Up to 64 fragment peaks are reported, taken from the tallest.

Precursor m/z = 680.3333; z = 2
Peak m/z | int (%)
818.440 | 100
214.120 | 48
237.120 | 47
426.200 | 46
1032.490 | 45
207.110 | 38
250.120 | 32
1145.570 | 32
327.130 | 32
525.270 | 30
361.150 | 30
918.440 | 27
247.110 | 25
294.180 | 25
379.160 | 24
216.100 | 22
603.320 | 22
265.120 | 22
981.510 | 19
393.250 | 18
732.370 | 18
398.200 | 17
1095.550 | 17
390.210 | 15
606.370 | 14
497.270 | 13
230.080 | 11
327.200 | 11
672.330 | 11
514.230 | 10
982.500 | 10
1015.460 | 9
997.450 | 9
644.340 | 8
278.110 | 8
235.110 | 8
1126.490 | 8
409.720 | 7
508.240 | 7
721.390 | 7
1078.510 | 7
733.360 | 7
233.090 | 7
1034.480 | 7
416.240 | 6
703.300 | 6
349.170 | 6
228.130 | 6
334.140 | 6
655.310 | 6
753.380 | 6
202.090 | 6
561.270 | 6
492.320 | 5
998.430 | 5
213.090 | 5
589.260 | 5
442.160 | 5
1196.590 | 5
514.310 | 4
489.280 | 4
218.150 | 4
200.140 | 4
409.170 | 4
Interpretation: YTNYPDNVVFK (very high, 99%)
Modifications: none | Monoisotopic mass: 1358.6507 Da | Explained intensity: 46% | Backbone bonds with an ion: 9 of 10 | Protein: Pyruvate carboxylase, mitochondrial (Pc, P52873) | Position in protein: 651-661 | Protein's organism: Rattus norvegicus
Peak annotations: 294.180: y2 | 393.250: y3 | 492.320: y4 | 606.370: y5 | 721.390: y6 | 818.440: y7 | 409.720: y7^2 | 981.510: y8 | 1095.550: y9 | 1196.590: y10 | 265.120: b2 | 379.160: b3 | 1078.510: y9-17 | 247.110: b2-18 | 361.150: b3-18 | 237.120: a2 | 327.130: int(PDN) | 426.200: int(PDNV) | 525.270: int(PDNVV)

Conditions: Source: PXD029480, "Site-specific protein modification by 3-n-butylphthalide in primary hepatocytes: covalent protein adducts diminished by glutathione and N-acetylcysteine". Species of origin: Rattus norvegicus. The protease used was trypsin. Spectrometer: Q Exactive HF-X.